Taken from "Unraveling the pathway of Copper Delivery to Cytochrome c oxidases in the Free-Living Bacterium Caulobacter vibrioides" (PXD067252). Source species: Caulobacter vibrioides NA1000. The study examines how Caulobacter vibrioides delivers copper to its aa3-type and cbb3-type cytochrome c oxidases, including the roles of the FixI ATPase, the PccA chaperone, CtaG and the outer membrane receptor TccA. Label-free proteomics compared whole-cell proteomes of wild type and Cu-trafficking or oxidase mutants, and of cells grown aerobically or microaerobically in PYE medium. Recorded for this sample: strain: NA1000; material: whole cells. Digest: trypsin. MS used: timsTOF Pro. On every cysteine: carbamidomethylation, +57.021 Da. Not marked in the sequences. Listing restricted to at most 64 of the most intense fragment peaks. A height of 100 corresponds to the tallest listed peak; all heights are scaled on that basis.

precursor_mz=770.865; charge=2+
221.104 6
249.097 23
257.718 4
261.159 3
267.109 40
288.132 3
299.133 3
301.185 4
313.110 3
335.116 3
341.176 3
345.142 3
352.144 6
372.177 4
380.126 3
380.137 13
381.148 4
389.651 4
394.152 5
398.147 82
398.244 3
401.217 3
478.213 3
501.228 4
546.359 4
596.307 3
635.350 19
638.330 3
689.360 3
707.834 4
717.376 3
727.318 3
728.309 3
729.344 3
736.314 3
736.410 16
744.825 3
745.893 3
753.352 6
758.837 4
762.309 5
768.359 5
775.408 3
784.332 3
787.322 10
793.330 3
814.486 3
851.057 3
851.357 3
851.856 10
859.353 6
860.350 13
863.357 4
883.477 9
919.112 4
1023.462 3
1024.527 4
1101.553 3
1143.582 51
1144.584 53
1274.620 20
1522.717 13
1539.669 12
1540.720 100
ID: EHMPYFTPSYLR
Reliability: fairly high, 90%
Chemical formula: C72H101N17O19S
Explained intensity: 64%
Bond coverage: 4 of 11
Source protein: Cytochrome P450 CypX (CCNA_00995, A0A0H3C733)
Location: 127-138
Ion assignments:
mz,ion
249.097,b2-H2O
267.109,b2
380.137,b3-H2O
398.147,b3
635.350,y5
787.322,b6-H2O
883.477,y7
1143.582,y9
1144.584,y9 iso1
1274.620,y10
1540.720,prec